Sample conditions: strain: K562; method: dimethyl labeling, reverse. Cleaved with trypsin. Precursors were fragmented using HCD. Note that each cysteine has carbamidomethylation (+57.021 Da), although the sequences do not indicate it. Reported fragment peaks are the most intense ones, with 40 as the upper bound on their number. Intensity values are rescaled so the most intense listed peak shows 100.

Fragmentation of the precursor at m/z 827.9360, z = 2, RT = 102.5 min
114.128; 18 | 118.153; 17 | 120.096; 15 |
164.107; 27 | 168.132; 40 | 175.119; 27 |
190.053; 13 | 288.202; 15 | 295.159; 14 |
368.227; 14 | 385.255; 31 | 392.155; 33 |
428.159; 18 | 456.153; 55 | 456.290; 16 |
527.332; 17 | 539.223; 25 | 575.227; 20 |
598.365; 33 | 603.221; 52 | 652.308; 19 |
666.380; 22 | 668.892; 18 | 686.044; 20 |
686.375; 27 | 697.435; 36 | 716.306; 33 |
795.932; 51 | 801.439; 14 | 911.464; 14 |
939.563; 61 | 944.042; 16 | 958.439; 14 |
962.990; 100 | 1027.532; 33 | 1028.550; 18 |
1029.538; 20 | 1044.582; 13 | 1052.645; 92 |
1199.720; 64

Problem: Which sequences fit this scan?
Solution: (ac)-M(ox)EHFLLEVAAAPLR (0.99)

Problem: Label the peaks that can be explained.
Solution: y1 (175.119), y2 (288.202), y3 (385.255), y4 (456.290), y5 (527.332), y6 (598.365), y7 (697.435), y9 (939.563), y10 (1052.645), y11 (1199.720), y12++ (668.892), b1 (190.053), b3 (456.153), b4 (603.221), b5 (716.306), b7 (958.439), y3-NH3 (368.227), b3-CH4SO (392.155), b4-CH4SO (539.223), b5-CH4SO (652.308), a3 (428.159), a4 (575.227), prec-CH4SO++ (795.932)

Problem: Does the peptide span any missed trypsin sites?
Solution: No missed sites.

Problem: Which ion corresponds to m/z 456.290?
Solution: The peak at m/z 456.290 is y4: the last 4 residues (APLR), charge 1+.